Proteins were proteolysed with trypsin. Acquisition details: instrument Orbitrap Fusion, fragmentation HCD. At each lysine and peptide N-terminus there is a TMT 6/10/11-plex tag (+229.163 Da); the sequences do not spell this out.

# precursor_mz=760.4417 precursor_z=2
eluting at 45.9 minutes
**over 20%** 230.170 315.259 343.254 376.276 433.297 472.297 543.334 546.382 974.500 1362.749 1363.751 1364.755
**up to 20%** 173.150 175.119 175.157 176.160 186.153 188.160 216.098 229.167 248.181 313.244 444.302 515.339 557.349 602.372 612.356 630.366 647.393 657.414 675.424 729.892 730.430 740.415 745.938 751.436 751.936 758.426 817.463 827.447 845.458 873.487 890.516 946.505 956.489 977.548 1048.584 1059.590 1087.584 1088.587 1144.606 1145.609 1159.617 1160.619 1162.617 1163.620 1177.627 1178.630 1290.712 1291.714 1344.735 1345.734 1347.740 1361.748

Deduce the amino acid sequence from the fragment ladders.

The precursor's neutral mass is 1518.869 Da, given m/z 760.4417 and charge 2+.

y series, read from the C-terminus, beginning at water plus a proton (19.018):
y1 376.276: +357.258 = K(+229.16)
y2 433.297: +57.021 = G
y3 546.382: +113.085 = L/I
y4 675.424: +129.042 = E
y6 890.516: +215.092 = a gap that could be N + T, or Q + S
y7 977.548: +87.032 = S
y8 1048.584: +71.036 = A
y9 1177.627: +129.043 = E
Going from the last y ion to the whole peptide (MH+): 342.25 = L/I with the terminal +229.16

With a proton (1.007) as the starting point, the b ladder from the N-terminus reads:
b1 343.254: +342.247 = L/I with the terminal +229.16
b2 472.297: +129.043 = E
b3 543.334: +71.037 = A
b4 630.366: +87.032 = S
b5 758.426: +128.060 = Q
b6 845.458: +87.032 = S
b7 974.500: +129.042 = E
b8 1087.584: +113.084 = L/I
b9 1144.606: +57.022 = G
Gap from the last b ion to MH+ - H2O: 357.26 = K(+229.16)

The match is the peptide LEASQSELGK. Its calculated mass is 1518.866 Da. Note that the steps do not separate L from I.

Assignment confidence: 99%
Peak assignments: 216.098 is internal SQ, 230.170 is tag ion, 315.259 is a1, 343.254 is b1, 376.276 is y1, 433.297 is y2, 444.302 is a2, 472.297 is b2, 515.339 is a3, 543.334 is b3, 546.382 is y3, 602.372 is a4, 612.356 is b4-H2O, 630.366 is b4, 657.414 is y4-H2O, 675.424 is y4, 730.430 is a5, 740.415 is b5-H2O, 751.436 is precursor-H2O^2, 758.426 is b5, 817.463 is a6, 827.447 is b6-H2O, 845.458 is b6, 873.487 is y6-NH3, 890.516 is y6, 946.505 is a7, 956.489 is b7-H2O, 974.500 is b7, 977.548 is y7, 1048.584 is y8, 1059.590 is a8, 1087.584 is b8, 1088.587 is b8 isotope, 1144.606 is b9, 1145.609 is b9 isotope, 1159.617 is y9-H2O, 1160.619 is y9-H2O isotope, 1177.627 is y9, 1178.630 is y9 isotope